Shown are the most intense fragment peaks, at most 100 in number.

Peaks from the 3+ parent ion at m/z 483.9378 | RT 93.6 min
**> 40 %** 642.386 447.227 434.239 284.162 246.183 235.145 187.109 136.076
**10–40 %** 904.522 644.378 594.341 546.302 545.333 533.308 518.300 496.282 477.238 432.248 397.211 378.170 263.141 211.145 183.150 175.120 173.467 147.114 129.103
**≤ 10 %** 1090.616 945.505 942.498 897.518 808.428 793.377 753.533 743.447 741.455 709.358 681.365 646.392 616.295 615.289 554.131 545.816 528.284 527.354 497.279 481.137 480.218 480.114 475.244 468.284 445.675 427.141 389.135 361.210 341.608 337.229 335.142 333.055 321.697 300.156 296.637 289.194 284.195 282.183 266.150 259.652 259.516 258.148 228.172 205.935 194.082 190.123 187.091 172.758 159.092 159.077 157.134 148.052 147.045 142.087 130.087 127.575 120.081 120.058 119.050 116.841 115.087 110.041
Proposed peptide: YVPK[Carboxymethyl]YVPLADVK 0.75
Ions assigned:
129.103 → y1-H2O
130.087 → y1-NH3
136.076 → immonium Y
147.114 → y1
183.150 → int. PL-CO
211.145 → int. PL
228.172 → y2-H2O
235.145 → a2
246.183 → y2
263.141 → b2
282.183 → int. PLA
284.162 → int. PK[Carboxymethyl]
300.156 → int. LAD
321.697 → y6^2+
361.210 → y3
397.211 → int. PLAD
432.248 → y4
447.227 → int. PK[Carboxymethyl]Y
496.282 → int. PLADV
528.284 → b4-H2O
545.333 → y5
545.816 → y9^2+
594.341 → y10^2+
642.386 → y6
681.365 → a5
709.358 → b5
741.455 → y7
808.428 → b6
904.522 → y8
1090.616 → y9

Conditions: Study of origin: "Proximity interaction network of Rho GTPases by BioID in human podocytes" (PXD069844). Organism of origin: Homo sapiens. Experimental condition: material: immortalized podocytes, streptavidin pulldown; treatment: BioID bait Rac1; genotype: nucleotide-free mutant. Protein cleavage by trypsin. The measurements were made on Orbitrap Fusion.